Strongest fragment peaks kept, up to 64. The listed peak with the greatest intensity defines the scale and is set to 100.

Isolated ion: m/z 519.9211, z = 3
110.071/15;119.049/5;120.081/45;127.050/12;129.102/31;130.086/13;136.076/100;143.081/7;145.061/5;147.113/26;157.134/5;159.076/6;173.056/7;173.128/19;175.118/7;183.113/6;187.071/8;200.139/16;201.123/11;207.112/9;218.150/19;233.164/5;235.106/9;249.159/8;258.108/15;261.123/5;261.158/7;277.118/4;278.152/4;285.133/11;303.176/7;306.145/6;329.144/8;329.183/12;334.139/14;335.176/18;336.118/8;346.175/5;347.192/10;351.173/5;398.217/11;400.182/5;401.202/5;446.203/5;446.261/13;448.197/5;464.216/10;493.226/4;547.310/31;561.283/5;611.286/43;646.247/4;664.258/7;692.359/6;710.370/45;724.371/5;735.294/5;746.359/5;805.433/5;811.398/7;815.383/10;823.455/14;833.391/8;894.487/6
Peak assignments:
129.102: y1-H2O
130.086: y1-NH3
136.076: imm Y
143.081: internal AA
145.061: a2
147.113: y1
159.076: internal AD-CO
173.056: b2
187.071: internal AD
200.139: y2-H2O
201.123: y2-NH3
207.112: internal YA-CO
218.150: y2
235.106: internal YA
258.108: internal AAD
306.145: internal YAA
329.144: internal AADA
329.183: y3-H2O
336.118: b3
347.192: y3
401.202: internal TVEA
446.261: y4
493.226: internal YTVE
547.310: y5
646.247: b7-H2O
664.258: b7
692.359: y6-H2O
710.370: y6
735.294: b8
823.455: y7
894.487: y8
Candidates, best first:
#1 GDYAADAALYTVEAK, confident, 99%
Mods: none | Formula: C69H104N16O25 | Theoretical neutral mass: 1556.7359 Da | Measured neutral mass: 1556.741 Da | Stretches of unproven order: G1-D2, A4-A7
Likely co-fragmented peptide: IFHYGQSIFEGMK/3 at m/z 519.59, with b2 261.158, y2 278.152, y3 335.176, b3 398.217, y4 464.216, b4 561.283, y5 611.286, y6 724.371, b6 746.359, y7 811.398, b7 833.391

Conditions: Sample origin: Maribacter sp. MAR_2009_72. Recorded for this sample: strain: MAR_2009_72 (DSM 29384); material: cells; medium: HaHa_100V with 0.3 g/L casamino acids; treatment: galactose; dose: 2 g/L; time: harvest at OD600 0.25. Enzyme: trypsin. Instrument: Q Exactive HF; fragmentation: HCD.